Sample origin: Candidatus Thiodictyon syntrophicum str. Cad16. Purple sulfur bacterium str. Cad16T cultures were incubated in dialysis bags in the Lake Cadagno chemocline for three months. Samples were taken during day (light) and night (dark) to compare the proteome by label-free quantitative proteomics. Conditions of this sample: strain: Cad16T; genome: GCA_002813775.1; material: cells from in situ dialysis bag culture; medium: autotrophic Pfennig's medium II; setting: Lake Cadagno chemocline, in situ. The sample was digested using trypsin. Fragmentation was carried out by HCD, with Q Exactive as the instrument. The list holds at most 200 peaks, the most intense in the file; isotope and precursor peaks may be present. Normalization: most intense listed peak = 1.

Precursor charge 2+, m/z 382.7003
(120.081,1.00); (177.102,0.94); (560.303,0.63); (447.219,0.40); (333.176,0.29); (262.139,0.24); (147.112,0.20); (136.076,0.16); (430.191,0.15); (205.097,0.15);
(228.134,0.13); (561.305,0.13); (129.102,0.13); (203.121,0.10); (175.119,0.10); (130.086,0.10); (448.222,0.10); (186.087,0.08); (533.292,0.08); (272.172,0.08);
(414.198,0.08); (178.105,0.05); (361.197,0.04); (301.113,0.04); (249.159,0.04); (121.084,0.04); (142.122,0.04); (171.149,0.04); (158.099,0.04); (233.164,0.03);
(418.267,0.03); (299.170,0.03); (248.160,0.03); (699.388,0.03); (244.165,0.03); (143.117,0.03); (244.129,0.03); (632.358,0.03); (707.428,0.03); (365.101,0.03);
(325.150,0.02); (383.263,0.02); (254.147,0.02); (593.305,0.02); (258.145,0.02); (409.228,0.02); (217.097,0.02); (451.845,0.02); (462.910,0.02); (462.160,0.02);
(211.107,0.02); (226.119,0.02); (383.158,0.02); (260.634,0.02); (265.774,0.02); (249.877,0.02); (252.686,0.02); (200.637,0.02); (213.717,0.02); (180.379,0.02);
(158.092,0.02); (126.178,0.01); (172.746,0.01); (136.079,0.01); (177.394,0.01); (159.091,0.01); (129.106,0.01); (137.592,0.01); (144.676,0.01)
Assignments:
120.081,immonium F
177.102,a2
560.303,y5
447.219,y4
333.176,y3
262.139,y2
147.112,y1
430.191,y4-NH3
205.097,b2
228.134,internal IN
561.305,y5 isotope
129.102,y1-H2O
130.086,y1-NH3
448.222,y4 isotope
186.087,internal NA
414.198,internal INAD
178.105,a2 isotope
301.113,internal NAD
121.084,immonium F isotope
299.170,internal INA
244.129,y2-H2O
158.092,internal NA-CO
ID: GFINADK
How sure: 0.99
Runners-up: none close
PTMs: none; Calculated mass: 763.3865 Da; Precursor error: -0.5 ppm; Explained intensity: 77%; Bonds covered: 5 of 6; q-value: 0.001; Protein: Glutamate synthase (THSYN_22505, A0A2K8UD26); Taxon: Candidatus Thiodictyon; Precursor neutral mass: 763.386 Da; Residues the ladder does not order: G1-F2